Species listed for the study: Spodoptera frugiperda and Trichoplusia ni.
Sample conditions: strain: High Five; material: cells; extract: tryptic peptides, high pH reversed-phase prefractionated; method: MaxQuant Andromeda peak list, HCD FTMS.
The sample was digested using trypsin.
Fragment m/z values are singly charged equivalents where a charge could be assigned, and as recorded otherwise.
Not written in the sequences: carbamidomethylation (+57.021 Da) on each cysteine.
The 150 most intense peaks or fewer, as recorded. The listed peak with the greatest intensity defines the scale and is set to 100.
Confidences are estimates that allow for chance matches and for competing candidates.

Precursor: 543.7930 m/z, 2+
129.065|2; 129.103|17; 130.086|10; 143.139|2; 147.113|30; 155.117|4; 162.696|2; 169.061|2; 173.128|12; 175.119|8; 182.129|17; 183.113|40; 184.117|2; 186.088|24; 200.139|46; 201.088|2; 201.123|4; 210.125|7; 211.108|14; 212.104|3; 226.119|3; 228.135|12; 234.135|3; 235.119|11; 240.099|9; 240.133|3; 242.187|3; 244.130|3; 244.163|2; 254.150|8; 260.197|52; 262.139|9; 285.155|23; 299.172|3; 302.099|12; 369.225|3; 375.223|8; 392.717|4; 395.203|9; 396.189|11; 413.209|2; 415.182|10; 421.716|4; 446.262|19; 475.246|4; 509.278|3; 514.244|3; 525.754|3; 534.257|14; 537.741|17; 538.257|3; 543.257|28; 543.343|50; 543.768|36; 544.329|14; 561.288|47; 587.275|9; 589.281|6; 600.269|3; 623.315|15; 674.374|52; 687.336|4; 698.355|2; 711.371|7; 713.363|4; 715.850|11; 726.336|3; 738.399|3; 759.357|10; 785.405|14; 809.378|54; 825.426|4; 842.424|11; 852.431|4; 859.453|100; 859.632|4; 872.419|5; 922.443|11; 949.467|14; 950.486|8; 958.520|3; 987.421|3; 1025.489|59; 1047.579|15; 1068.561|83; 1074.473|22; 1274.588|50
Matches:
1. QVGQIDADLK, 99%
Formula: C46H79N13O17; Intensity explained: 48%; Bonds covered: 9 of 9; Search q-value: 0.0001; Precursor neutral mass: 1085.571 Da; Order not shown by the fragments: none
Matched peaks:
| m/z | ion |
|---|---|
| 859.453 | y_8 |
| 809.378 | b_8-H2O |
| 260.197 | y_2 |
| 674.374 | y_6 |
| 561.288 | y_5 |
| 200.139 | a_2 |
| 147.113 | y_1 |
| 186.088 | int(GQ) |
| 285.155 | b_3 |
| 446.262 | y_4 |
| 129.103 | y_1-H2O |
| 623.315 | b_6-H2O |
| 211.108 | b_2-NH3 |
| 785.405 | y_7-NH3 |
| 228.135 | b_2 |
| 302.099 | int(DAD) |
| 842.424 | y_8-NH3 |
| 396.189 | b_4-NH3 |
| 415.182 | int(IDAD) |
| 130.086 | y_1-NH3 |
| 395.203 | b_4-H2O |
| 375.223 | y_3 |
| 210.125 | b_2-H2O |
| 421.716 | y_8-NH3^2+ |
| 392.717 | y_7-H2O^2+ |
| 509.278 | b_5-NH3 |
| 958.520 | y_9 |
| 299.172 | int(GQI) |
| 242.187 | y_2-H2O |
| 413.209 | b_4 |